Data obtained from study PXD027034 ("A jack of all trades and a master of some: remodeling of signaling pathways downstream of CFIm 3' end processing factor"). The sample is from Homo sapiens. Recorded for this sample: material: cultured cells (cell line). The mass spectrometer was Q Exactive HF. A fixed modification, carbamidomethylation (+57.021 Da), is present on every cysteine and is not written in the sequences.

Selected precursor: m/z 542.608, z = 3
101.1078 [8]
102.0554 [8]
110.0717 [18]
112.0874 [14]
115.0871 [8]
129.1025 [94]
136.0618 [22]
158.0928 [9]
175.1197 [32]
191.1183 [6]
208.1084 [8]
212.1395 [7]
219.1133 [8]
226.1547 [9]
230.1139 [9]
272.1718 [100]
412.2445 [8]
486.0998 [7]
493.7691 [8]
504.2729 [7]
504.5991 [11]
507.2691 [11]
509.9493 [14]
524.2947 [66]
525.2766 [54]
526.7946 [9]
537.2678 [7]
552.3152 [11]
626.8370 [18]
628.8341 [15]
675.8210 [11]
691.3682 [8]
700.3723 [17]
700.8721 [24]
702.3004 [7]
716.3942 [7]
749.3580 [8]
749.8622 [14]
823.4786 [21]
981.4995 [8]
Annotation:
* 175.1197 = y1 +R
* 272.1718 = y2 +P
* 675.8210 = y11²⁺
* 749.3580 = y12²⁺ +F
* 158.0928 = y1-NH3
* 823.4786 = y7-H3PO4
* 412.2445 = y7-H3PO4²⁺
* 526.7946 = y9-H3PO4²⁺
* 626.8370 = y11-H3PO4²⁺
* 700.3723 = y12-H3PO4²⁺
* 230.1139 = b4-NH3²⁺
* 628.8341 = b11-H3PO4²⁺
* 101.1078 = a1
* 509.9493 = p-H3PO4³⁺
* 191.1183 = internal-FA-CO
* 219.1133 = internal-FA
* 226.1547 = internal-PK
* 102.0554 = imm(E)
* 112.0874 = imm(R-NH3)
* 700.8721 = y12-H3PO4²⁺+i
* 749.8622 = y12²⁺+i
Sequence: KFAETQPKKDT(ph)PR (99%)
PTMs: phosphorylation on T11
Bond coverage: 4 of 12
Protein: Elongation factor 1-gamma (EEF1G, P26641)
Residues: 220-232
Order taken from the database: A3-T11